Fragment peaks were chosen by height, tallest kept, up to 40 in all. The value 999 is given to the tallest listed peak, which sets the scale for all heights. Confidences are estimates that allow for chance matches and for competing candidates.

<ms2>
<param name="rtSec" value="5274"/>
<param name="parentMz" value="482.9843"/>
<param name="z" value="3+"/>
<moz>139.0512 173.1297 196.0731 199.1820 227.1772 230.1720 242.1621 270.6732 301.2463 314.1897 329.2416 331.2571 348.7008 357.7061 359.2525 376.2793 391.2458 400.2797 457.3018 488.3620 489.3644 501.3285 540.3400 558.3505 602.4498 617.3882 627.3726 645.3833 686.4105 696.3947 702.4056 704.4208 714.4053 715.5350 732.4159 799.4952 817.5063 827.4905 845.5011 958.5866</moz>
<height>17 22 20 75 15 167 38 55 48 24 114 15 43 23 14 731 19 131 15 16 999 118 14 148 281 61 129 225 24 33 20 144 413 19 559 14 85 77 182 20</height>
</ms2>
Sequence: [+229.1629]-VATGSSLIIK[+229.1629] (very high)
Mods: a TMT 6/10/11-plex tag on the N-terminus and a TMT 6/10/11-plex tag on K10
Error: +6.0 ppm
Explained intensity: 92%
Cleavages seen: 9 of 9
Source protein: Asparagine--tRNA ligase (asnS, Q24MK1)
Location: 67-76
Protein's organism: Desulfitobacterium hafniense
Neutral mass: 1445.931 Da
Interpreted peaks: 489.3644 = y2 | 376.2793 = y1 | 732.4159 = b6 | 714.4053 = b6-H2O | 602.4498 = y3 | 645.3833 = b5 | 845.5011 = b7 | 230.1720 = tag ion | 558.3505 = b4 | 704.4208 = a6 | 400.2797 = b2 | 627.3726 = b5-H2O | 501.3285 = b3 | 329.2416 = b1 | 817.5063 = a7 | 827.4905 = b7-H2O | 199.1820 = LI-CO internal | 617.3882 = a5 | 301.2463 = a1 | 958.5866 = b8 | 715.5350 = y4 | 227.1772 = LI internal | 359.2525 = y1-NH3 | 540.3400 = b4-H2O

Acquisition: Sample source (organism): Desulfitobacterium hafniense DCB-2. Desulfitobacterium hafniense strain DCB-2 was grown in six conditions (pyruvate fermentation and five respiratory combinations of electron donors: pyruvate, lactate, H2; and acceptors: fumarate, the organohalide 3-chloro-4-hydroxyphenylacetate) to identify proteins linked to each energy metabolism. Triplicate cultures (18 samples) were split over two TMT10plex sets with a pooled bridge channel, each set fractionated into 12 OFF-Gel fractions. Sample conditions: strain: DCB-2; material: cells; extract: OFF-Gel peptide fraction; fraction: 12. Digest: trypsin. The measurements used Orbitrap Fusion Lumos as the mass spectrometer and HCD for fragmentation.